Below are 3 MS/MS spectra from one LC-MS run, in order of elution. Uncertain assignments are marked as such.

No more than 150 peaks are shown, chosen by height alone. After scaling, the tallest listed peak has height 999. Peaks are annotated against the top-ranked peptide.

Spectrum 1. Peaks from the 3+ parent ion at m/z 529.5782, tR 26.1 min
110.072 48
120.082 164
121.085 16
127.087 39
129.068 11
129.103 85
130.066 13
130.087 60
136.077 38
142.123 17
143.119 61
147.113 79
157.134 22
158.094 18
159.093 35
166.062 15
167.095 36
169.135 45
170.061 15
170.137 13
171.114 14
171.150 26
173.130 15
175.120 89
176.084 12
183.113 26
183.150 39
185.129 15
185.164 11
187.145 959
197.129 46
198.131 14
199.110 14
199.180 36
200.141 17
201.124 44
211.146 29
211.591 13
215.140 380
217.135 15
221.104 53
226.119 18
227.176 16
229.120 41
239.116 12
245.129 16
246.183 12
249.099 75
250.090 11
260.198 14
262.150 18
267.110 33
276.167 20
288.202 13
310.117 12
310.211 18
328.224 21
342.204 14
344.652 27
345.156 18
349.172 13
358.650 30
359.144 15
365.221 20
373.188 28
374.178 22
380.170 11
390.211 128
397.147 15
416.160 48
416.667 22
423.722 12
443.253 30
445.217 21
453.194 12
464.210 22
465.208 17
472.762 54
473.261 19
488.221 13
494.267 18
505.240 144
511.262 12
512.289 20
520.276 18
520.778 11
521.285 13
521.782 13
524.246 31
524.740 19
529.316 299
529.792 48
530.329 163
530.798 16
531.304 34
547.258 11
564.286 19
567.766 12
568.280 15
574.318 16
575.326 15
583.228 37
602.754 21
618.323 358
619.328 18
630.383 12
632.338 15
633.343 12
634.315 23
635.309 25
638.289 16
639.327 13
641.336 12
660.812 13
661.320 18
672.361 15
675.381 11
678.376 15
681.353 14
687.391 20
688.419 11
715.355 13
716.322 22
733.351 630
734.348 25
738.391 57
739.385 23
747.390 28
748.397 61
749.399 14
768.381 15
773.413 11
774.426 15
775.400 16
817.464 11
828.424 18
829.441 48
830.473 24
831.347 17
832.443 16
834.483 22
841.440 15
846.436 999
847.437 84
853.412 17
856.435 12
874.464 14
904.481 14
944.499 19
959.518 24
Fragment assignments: 147.113 -> y(1), 365.221 -> y(3), 183.113 -> y(3)++, 494.267 -> y(4), 641.336 -> y(5), 738.391 -> y(6), 853.412 -> y(7), 524.246 -> y(8)++, 567.766 -> y(9)++, 660.812 -> y(10)++, 267.110 -> b(2), 453.194 -> b(3), 129.103 -> y(1)-H2O, 130.087 -> y(1)-NH3, 249.099 -> b(2)-H2O, 358.650 -> b(5)-H2O++, 416.160 -> b(6)-H2O++, 239.116 -> a(2), 110.072 -> immonium H, 120.082 -> immonium F, 159.093 -> immonium W, 121.085 -> immonium F 13C, 661.320 -> y(10)++ 13C
ID: EHWSH(+57.02)DPFEAFK
Confidence: 0.40
Also possible: n/a

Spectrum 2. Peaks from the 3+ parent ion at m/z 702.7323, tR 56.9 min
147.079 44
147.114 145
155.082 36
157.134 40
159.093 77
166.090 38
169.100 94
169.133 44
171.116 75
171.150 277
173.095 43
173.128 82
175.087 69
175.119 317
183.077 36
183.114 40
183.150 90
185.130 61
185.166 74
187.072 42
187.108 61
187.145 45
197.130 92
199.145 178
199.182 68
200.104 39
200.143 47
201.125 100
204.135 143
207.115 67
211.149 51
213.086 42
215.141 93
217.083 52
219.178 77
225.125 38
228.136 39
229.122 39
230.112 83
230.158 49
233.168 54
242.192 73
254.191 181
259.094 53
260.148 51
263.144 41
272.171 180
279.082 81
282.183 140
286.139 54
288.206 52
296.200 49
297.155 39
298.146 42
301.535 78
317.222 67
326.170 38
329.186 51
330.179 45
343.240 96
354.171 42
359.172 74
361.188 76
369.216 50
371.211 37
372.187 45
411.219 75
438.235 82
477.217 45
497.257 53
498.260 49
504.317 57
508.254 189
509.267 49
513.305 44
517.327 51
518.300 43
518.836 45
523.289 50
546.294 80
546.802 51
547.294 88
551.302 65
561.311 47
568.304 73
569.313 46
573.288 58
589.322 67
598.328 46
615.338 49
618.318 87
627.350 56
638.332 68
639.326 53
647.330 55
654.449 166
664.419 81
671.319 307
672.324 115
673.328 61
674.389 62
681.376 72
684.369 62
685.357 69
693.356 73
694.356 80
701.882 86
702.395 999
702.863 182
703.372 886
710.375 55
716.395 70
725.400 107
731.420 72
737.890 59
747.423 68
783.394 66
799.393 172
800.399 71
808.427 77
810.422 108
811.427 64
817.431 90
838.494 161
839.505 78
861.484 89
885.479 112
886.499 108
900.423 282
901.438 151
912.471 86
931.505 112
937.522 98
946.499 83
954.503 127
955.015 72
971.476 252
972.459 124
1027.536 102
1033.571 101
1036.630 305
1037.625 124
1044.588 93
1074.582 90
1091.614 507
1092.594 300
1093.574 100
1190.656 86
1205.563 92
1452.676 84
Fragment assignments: 175.119 -> y(1), 361.188 -> y(3), 508.254 -> y(4), 671.319 -> y(5), 900.423 -> y(7), 971.476 -> y(8), 783.394 -> y(14)++, 954.503 -> y(17)++, 199.145 -> b(2), 654.449 -> b(6), 1036.630 -> b(10), 171.150 -> a(2), 286.139 -> int IGD, 672.324 -> y(5) 13C, 673.328 -> y(5) 13C2, 1037.625 -> b(10) 13C
ID: VVLSK(+14.02)LPIGDVATQYFADR
Confidence: 0.85
Also possible: n/a
Modified residues: methylation on K5 | Molecular formula: C97H156N24O28 | Calculated mass: 2105.1521 Da | Bonds covered: 10 of 18 | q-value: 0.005

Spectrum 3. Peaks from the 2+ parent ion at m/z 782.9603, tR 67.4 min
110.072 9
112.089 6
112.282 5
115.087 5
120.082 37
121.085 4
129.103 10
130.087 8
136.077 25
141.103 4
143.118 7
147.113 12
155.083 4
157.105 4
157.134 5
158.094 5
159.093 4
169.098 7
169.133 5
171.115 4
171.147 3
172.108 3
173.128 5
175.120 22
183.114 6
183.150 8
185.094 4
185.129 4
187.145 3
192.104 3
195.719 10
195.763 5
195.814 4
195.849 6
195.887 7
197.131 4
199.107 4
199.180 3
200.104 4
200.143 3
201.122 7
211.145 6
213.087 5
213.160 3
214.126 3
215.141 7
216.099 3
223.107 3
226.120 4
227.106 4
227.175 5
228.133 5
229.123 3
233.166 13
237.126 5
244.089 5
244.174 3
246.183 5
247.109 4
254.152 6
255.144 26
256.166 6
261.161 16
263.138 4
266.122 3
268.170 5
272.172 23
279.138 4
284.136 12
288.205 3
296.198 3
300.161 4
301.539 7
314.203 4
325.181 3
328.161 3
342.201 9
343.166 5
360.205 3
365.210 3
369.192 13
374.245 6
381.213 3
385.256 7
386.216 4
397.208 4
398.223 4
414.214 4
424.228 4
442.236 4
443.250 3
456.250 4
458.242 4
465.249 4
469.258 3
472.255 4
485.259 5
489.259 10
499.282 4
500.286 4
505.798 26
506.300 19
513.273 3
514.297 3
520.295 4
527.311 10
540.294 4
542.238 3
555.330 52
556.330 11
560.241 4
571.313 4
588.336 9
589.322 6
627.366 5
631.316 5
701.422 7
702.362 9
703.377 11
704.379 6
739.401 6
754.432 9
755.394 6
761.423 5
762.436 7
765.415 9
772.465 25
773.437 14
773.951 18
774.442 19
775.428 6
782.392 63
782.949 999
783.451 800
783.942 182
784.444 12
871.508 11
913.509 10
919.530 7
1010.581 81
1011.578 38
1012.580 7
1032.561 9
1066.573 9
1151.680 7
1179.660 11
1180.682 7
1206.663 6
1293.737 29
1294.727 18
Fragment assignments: 175.120 -> y(1), 272.172 -> y(2), 386.216 -> y(3), 703.377 -> y(6), 913.509 -> y(8), 1010.581 -> y(9), 505.798 -> y(9)++, 342.201 -> b(3), 555.330 -> b(5), 919.530 -> b(9), 1293.737 -> b(12), 158.094 -> y(1)-NH3, 255.144 -> y(2)-NH3, 369.192 -> y(3)-NH3, 1206.663 -> y(11)-NH3, 381.213 -> b(4)-H2O, 227.175 -> a(2), 314.203 -> a(3), 773.951 -> parent-H2O++, 774.442 -> parent-NH3++, 782.949 -> parent++, 143.118 -> int LG-CO, 171.115 -> int LG, 173.128 -> int LS-CO, 183.114 -> int LS-H2O, 183.150 -> int PL-CO, 201.122 -> int LS, 211.145 -> int PL, 228.133 -> int LN, 233.166 -> int FL-CO, 261.161 -> int FL, 472.255 -> int FLNP, 120.082 -> immonium F, 121.085 -> immonium F 13C, 506.300 -> y(9)++ 13C, 556.330 -> b(5) 13C, 704.379 -> y(6) 13C, 783.451 -> parent++ 13C, 1011.578 -> y(9) 13C, 1012.580 -> y(9) 13C2
ID: (+27.99)-ILSGRPPLGFLNPR
Confidence: 0.85
Also possible: n/a
Modified residues: formylation on the N-terminus | Molecular formula: C72H117N21O18 | Calculated mass: 1563.8885 Da | Bonds covered: 8 of 13

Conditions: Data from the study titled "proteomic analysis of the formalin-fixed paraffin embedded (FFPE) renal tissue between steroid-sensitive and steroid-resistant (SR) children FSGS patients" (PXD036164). The origin of the sample is Homo sapiens. Experimental condition: material: kidney biopsy, formalin-fixed paraffin-embedded; clinical group: focal segmental glomerulosclerosis (children). Digested with trypsin. Instrument used: Q Exactive HF. Fragmentation used: HCD.